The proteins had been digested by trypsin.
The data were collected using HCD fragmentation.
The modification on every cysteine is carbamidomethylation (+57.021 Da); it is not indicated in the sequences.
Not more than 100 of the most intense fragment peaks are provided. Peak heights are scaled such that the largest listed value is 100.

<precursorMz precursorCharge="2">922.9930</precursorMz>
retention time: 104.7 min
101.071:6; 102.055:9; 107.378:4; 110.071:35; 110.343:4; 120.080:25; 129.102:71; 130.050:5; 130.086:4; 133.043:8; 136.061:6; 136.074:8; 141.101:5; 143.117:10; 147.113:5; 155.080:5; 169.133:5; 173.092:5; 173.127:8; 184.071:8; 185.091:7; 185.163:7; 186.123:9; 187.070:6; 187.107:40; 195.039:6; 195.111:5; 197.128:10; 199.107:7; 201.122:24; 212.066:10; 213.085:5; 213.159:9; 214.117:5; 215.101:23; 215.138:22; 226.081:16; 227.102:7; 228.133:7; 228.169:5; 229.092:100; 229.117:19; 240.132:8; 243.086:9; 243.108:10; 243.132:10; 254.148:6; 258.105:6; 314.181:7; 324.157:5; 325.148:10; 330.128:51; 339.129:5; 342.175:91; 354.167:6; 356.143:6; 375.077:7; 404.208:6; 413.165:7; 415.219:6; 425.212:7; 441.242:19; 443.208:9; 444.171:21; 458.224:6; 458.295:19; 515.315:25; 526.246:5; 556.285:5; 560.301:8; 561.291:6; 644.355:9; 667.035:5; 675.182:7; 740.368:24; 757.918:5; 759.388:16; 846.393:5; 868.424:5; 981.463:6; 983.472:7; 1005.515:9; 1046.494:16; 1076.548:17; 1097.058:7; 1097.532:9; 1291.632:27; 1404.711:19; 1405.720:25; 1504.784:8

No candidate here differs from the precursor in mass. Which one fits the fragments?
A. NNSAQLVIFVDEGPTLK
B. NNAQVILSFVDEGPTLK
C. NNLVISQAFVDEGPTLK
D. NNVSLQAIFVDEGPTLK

The answer is NNLVISQAFVDEGPTLK, option C.

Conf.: firm, 99%
Peak identities:
* 147.11 = y1
* 458.30 = y4
* 515.32 = y5
* 644.36 = y6
* 759.39 = y7
* 1005.52 = y9
* 1076.55 = y10
* 1291.63 = y12
* 1404.71 = y13
* 229.09 = b2
* 342.18 = b3
* 441.24 = b4
* 129.10 = y1-H2O
* 130.09 = y1-NH3
* 212.07 = b2-NH3
* 325.15 = b3-NH3
* 314.18 = a3
* 101.07 = Imm-Q
* 102.06 = Imm-E
* 120.08 = Imm-F
* 1405.72 = y13 13C